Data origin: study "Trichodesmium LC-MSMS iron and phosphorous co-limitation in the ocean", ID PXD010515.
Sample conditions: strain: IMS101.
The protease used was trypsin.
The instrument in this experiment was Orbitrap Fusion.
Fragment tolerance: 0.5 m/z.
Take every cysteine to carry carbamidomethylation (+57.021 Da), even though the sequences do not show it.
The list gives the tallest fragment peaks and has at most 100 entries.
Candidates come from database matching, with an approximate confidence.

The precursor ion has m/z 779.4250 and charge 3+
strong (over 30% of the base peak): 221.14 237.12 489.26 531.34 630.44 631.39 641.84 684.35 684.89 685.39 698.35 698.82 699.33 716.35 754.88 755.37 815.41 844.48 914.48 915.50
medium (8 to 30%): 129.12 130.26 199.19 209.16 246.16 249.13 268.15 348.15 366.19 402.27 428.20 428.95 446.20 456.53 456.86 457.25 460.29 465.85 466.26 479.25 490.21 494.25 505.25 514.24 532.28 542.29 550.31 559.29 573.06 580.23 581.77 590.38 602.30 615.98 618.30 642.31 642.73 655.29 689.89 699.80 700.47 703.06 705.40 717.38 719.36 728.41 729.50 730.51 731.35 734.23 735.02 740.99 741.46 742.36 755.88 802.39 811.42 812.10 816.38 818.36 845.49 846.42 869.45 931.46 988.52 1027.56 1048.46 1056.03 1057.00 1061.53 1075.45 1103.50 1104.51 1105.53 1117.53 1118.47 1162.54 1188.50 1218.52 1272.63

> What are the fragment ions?
402.27 = y4, 489.26 = y5, 602.30 = y6, 716.35 = y7, 815.41 = y8, 914.48 = y9, 1027.56 = y10, 514.24 = y10 2+, 249.13 = b2, 268.15 = b5 2+, 1048.46 = b10, 1162.54 = b11, 581.77 = b11 2+, 655.29 = b12 2+, 811.42 = b15 2+, 698.35 = y7-H2O, 221.14 = a2, 717.38 = y7 M+1, 816.38 = y8 M+1, 915.50 = y9 M+1

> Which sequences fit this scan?
TFASKPITSDNFLVVNLSGAVR
Confidence in the match: almost certain
Alternative assignments: none

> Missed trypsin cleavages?
Count: 0.

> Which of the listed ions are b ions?
b2, b5, b10, b11, b12 and b15.

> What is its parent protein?
DUF3082 domain-containing protein (Tery_2344, Q112L0), residues 45 to 66.